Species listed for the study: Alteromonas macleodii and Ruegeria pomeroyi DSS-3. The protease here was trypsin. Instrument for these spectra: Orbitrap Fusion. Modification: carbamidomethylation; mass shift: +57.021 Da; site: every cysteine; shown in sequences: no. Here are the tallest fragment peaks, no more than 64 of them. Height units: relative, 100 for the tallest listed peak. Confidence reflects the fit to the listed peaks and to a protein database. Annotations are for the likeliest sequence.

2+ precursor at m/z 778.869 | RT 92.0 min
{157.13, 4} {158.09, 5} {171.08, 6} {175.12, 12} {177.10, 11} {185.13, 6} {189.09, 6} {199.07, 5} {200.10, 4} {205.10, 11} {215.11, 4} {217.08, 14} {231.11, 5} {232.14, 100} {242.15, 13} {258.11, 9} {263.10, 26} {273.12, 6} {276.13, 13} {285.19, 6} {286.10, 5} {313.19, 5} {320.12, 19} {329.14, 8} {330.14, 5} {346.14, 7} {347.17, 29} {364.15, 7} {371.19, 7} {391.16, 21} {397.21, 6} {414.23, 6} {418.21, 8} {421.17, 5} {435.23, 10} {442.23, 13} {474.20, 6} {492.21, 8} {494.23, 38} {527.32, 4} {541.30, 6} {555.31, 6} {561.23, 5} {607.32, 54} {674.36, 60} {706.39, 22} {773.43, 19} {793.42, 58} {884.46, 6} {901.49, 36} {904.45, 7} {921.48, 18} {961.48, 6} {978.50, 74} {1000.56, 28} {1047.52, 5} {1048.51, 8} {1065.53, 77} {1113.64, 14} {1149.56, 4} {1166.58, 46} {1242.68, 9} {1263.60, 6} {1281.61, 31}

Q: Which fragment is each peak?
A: 175.12: y1 | 232.14: y2 | 347.17: y3 | 494.23: y4 | 607.32: y5 | 706.39: y6 | 793.42: y7 | 921.48: y8 | 978.50: y9 | 1065.53: y10 | 1166.58: y11 | 1281.61: y12 | 276.13: b3 | 391.16: b4 | 492.21: b5 | 158.09: y1-NH3 | 215.11: y2-NH3 | 330.14: y3-NH3 | 904.45: y8-NH3 | 961.48: y9-NH3 | 1047.52: y10-H2O | 1048.51: y10-NH3 | 1263.60: y12-H2O | 474.20: b5-H2O | 561.23: b6-H2O | 171.08: int(TS-H2O) | 177.10: int(GF-CO) | 189.09: int(TS) | 199.07: int(DT-H2O) | 205.10: int(GF) | 217.08: int(DT) | 263.10: int(FD) | 273.12: int(SGQ) | 320.12: int(GFD) | 346.14: int(FDT-H2O) | 364.15: int(FDT) | 421.17: int(GFDT)

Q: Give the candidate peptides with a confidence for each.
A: AGFDTSGQSVLFDGR - firm
Likely also present: LAGAELVQVPAAPYR, charge 2, m/z 777.93; its peaks: 185.13: b2 | 242.15: b3 | 313.19: b4 | 435.23: y3 | 442.23: b5 | 555.31: b6 | 674.36: y6 | 773.43: y7 | 901.49: y8 | 1000.56: y9 | 1113.64: y10 | 1242.68: y11